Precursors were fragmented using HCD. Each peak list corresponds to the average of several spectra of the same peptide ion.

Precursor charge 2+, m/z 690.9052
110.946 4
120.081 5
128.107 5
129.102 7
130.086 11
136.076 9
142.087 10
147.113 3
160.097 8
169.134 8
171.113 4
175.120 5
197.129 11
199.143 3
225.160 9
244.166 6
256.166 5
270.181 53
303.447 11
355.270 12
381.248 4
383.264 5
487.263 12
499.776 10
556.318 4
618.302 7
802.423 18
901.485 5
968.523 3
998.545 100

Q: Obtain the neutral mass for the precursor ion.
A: The value is 1379.796 Da, the product of (m/z − 1.00728) and 2.

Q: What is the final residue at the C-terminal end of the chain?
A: Arginine, i.e. R.

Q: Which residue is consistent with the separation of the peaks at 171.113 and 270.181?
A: With a residue mass of 99.068, valine (V) matches the gap of 99.068.

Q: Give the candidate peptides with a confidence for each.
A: LGVIPVLAMPSQR (0.99)

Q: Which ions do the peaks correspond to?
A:
* 175.12 = y1 +R
* 487.26 = y4 +PSQ
* 618.30 = y5 +M
* 802.42 = y7 +LA
* 901.49 = y8 +V
* 998.55 = y9 +P
* 499.78 = y9++
* 556.32 = y10++ +I
* 171.11 = b2 +LG
* 270.18 = b3 +V
* 383.26 = b4 +I
* 355.27 = a4
* 169.13 = int(PV-CO)
* 197.13 = int(PV)
* 381.25 = int(PVLA)

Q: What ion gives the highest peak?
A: m/z 998.545 is assigned as y9, that is, the last 9 residues (PVLAMPSQR), charge 1+.

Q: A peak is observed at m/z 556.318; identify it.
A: That's y10++ at m/z 556.318, in other words the last 10 residues (IPVLAMPSQR), charge 2+.